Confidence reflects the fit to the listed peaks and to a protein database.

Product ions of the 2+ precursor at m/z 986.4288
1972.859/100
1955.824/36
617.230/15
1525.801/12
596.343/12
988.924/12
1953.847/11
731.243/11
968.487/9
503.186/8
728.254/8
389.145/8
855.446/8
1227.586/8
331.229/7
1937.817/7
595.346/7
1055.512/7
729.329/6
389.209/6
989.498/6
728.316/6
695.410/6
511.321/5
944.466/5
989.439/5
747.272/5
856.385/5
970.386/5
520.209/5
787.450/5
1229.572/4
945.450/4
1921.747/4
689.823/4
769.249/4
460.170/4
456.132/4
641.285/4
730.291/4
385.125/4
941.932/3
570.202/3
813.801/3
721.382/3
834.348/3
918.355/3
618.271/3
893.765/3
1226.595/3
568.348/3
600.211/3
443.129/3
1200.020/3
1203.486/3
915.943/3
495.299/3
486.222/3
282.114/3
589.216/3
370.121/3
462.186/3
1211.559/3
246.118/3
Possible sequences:
1. C(+57.02)LDNNEGNSNC(+57.02)VTYALK (confidence 0.99)
Modifications: carbamidomethylation on C1 and carbamidomethylation on C11 | Molecular formula: C79H126N24O31S2 | Calculated mass: 1970.8462 Da | Error: -1.6 ppm | Explained intensity: 16% | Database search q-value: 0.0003 | Observed mass: 1970.843 Da
Assignments: y3 = 331.23 | b3 = 389.15 | b4 = 503.19 | y5 = 595.35 | b5-17 = 600.21 | b5 = 617.23 | b6-18 = 728.25 | y8 = 968.49 | y9 = 1055.51 | y11 = 1226.60

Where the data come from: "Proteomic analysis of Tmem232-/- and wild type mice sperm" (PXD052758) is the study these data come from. Sample: Mus musculus. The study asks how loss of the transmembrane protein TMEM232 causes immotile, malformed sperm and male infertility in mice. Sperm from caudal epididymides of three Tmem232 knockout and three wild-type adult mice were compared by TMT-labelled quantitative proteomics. The sample: material: sperm from caudal epididymis; time: 8 weeks old; multiplexed genotypes: Tmem232 knockout and wild type. The protease here was trypsin. MS instrument: timsTOF Pro. Fragment peaks have been charge-reduced to 1+ wherever their charge could be determined.